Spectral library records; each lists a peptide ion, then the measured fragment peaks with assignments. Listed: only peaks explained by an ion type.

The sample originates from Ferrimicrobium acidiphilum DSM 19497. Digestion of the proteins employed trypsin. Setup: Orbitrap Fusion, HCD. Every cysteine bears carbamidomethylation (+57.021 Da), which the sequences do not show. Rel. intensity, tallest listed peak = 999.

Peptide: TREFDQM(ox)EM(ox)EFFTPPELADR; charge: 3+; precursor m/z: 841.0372
399.212 <453> "y7++"
600.732 <134> "b9++"
649.291 <127> "b5"
665.261 <268> "b10++"
700.365 <208> "y6"
738.797 <163> "b11++"
777.337 <155> "b6"
797.419 <999> "y7"
835.019 <106> "parent-H2O+++"
862.860 <145> "b13++"
898.463 <519> "y8"
924.391 <156> "b7"
1045.535 <421> "y9"
1053.427 <120> "b8"
1192.614 <275> "y10"
Chance of being right: 0.99

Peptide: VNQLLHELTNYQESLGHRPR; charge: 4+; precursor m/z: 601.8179
197.092 <37> "b2-NH3"
214.118 <107> "b2"
243.108 <49> "NQ internal"
342.177 <54> "b3"
356.192 <53> "NQL internal"
411.738 <45> "y7++"
476.259 <170> "y8++"
531.776 <73> "y9-NH3++"
540.289 <345> "y9++"
597.560 <31> "parent-NH3++++"
597.811 <42> "parent-NH3++++ 13C"
612.976 <151> "y15+++"
621.821 <245> "y10++"
650.669 <90> "y16+++"
651.003 <120> "y16+++ 13C"
670.326 <45> "y11-NH3++"
678.841 <285> "y11++"
688.368 <103> "y17+++"
688.699 <202> "y17+++ 13C"
720.855 <46> "y12-NH3++"
729.367 <247> "y12++"
731.051 <174> "y18+++"
731.384 <266> "y18+++ 13C"
769.065 <536> "y19+++"
769.399 <999> "y19+++ 13C"
785.909 <89> "y13++"
786.411 <139> "y13++ 13C"
834.446 <56> "b7"
841.920 <69> "y14-NH3++"
850.430 <259> "y14++"
918.961 <211> "y15++"
919.460 <270> "y15++ 13C"
947.527 <33> "b8"
975.496 <153> "y16++"
1032.048 <64> "y17++"
1032.547 <119> "y17++ 13C"
1145.596 <44> "b10-NH3"
1162.618 <45> "b10"
Chance of being right: 0.99